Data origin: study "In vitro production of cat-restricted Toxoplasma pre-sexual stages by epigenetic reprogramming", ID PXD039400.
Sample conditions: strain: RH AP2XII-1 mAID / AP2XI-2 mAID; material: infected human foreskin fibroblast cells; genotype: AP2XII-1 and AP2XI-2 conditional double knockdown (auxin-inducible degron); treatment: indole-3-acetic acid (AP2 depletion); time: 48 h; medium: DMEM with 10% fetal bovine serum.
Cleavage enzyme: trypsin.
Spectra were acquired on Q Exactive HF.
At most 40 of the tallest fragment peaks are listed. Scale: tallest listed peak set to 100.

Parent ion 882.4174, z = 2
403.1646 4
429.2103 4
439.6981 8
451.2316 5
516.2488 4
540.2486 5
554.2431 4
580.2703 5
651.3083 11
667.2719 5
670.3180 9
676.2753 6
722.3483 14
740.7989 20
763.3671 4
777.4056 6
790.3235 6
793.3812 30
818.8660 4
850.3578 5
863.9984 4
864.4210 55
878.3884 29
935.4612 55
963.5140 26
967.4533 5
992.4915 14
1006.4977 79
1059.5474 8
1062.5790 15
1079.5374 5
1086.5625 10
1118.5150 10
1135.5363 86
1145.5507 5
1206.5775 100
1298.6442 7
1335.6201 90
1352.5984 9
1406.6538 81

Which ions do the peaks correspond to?
ion	m/z
y3 +FER	451.2316
y4 +E	580.2703
y5 +A	651.3083
y6 +A	722.3483
y7 +A	793.3812
y8 +A	864.4210
y9 +A	935.4612
y10 +A	1006.4977
y11 +E	1135.5363
y12 +A	1206.5775
y13 +E	1335.6201
y14 +A	1406.6538
b5	429.2103
y11-17	1118.5150
b6-18	540.2486

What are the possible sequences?
1. SAAQAEAEAAAAAAEFER: 99%
Probable second peptide in the scan: HVQFHNDPC[Carbamidomethyl]SEEVVSVTEITWK (3+, m/z 881.09): b6 763.3671, b7 878.3884, y8 963.5140, y9 1062.5790